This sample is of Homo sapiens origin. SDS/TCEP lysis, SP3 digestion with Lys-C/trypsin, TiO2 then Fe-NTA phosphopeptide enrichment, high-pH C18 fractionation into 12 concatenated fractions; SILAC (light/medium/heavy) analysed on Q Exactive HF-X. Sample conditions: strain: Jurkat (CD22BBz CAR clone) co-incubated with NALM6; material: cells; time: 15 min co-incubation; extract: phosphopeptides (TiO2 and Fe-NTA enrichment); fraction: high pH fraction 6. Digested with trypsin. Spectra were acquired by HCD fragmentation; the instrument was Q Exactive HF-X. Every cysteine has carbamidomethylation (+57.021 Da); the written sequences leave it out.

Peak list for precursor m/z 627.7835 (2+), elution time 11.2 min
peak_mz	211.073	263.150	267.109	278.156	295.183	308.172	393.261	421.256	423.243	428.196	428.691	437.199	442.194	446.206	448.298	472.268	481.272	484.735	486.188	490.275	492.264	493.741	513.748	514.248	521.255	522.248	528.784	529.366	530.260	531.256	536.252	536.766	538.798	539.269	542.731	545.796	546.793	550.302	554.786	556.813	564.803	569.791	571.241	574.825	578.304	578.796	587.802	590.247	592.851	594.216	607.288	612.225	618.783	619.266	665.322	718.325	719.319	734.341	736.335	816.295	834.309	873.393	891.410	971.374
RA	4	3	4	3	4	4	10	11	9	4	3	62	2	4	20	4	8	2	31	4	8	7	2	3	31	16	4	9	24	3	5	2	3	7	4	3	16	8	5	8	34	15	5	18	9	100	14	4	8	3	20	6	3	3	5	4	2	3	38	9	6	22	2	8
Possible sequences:
1. LGIHEDS(ph)QNR(+6) | confident, 99%
Calculated mass: 1253.5497 Da
Explained intensity: 58%
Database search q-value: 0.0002
From protein: Heat shock protein HSP 90-alpha (HSP90AA1, P07900)
Residues: 447-456
Taxon: Homo sapiens
Residues whose order the peaks leave open: N9-R10
Fragment assignments: int(HE) = 267.109; y2-NH3 = 278.156; y2 = 295.183; int(GIH) = 308.172; a4 = 393.261; b4 = 421.256; y3 = 423.243; y7-H3PO4^2 = 437.199; y7^2 = 486.188; y4-H3PO4 = 492.264; y8-H3PO4^2 = 493.741; y9-H3PO4^2 = 522.248; y8^2 = 542.731; b5 = 550.302; y9^2 = 571.241; prec-H3PO4^2 = 578.796; y4 = 590.247; y5-H3PO4 = 607.288; prec-H2O^2 = 618.783; prec-NH3^2 = 619.266; b6 = 665.322; b7-H3PO4 = 734.341; y6-H3PO4 = 736.335; y6-H2O = 816.295; y6 = 834.309; y7-H3PO4 = 873.393; y7 = 971.374